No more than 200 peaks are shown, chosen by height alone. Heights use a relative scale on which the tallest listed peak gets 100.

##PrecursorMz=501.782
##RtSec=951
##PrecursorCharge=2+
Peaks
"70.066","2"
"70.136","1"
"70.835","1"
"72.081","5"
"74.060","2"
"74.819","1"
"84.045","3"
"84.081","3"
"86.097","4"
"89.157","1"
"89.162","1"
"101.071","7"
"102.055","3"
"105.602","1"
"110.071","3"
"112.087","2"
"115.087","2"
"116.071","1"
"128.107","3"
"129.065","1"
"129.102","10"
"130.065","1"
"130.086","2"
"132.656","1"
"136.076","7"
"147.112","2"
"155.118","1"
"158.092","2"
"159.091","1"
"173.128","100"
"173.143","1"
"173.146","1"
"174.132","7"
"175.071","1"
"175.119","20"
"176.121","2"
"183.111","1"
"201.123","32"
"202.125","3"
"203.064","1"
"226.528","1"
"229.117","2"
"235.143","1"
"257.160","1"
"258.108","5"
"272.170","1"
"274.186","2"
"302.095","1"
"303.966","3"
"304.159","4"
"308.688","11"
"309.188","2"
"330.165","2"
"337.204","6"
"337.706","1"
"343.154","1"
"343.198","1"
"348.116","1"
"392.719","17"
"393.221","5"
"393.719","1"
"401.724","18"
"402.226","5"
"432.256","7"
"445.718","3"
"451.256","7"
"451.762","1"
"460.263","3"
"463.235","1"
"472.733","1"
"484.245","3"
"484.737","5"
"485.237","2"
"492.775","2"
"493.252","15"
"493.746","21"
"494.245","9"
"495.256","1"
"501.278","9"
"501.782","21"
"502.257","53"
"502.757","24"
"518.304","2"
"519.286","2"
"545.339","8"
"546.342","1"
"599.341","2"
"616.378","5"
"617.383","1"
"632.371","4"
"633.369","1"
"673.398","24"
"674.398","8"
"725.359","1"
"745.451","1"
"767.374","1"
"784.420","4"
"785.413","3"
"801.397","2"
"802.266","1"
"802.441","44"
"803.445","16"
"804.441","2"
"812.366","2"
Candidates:
#1 TVEGALKER - 99%
Modifications: none
Chemical formula: C42H75N13O15
Monoisotopic mass: 1001.5506 Da
Bonds covered: 8 of 8
From protein: MICOS complex subunit Mic60 (Immt, Q8CAQ8)
Order not shown by the fragments: none
Identified fragments: 173.128 -> a2+; 802.441 -> y7+; 201.123 -> b2+; 673.398 -> y6+; 501.782 -> prec++; 175.119 -> y1+; 401.724 -> y7++; 392.719 -> y7-H2O++; 803.445 -> y7+ iso1; 545.339 -> y4+; 674.398 -> y6+ iso1; 174.132 -> a2+ iso1; 432.256 -> y3+; 451.256 -> y8++; 101.071 -> internal-GA-CO; 337.204 -> y6++; 393.221 -> y7-H2O++ iso1; 72.081 -> imm(V); 258.108 -> internal-EGA; 616.378 -> y5+; 402.226 -> y7++ iso1; 304.159 -> y2+; 86.097 -> imm(L/I); 84.081 -> imm(K-NH3); 785.413 -> y7-NH3+; 202.125 -> b2+ iso1; 84.045 -> imm(E-H2O); 102.055 -> imm(E); 74.060 -> a1+; 330.165 -> b3+; 804.441 -> y7+ iso2; 158.092 -> y1-NH3+; 229.117 -> internal-VE; 492.775 -> prec-H2O++; 176.121 -> y1+ iso1; 112.087 -> imm(R-NH3); 129.065 -> internal-GA; 451.762 -> y8++ iso1; 546.342 -> y4+ iso1; 617.383 -> y5+ iso1; 183.111 -> b2-H2O+; 393.719 -> y7-H2O++ iso2; 337.706 -> y6++ iso1

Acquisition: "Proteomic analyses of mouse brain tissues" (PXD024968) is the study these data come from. Origin (species): Mus musculus. The sample was digested using trypsin. Data were collected with HCD fragmentation on Q Exactive HF.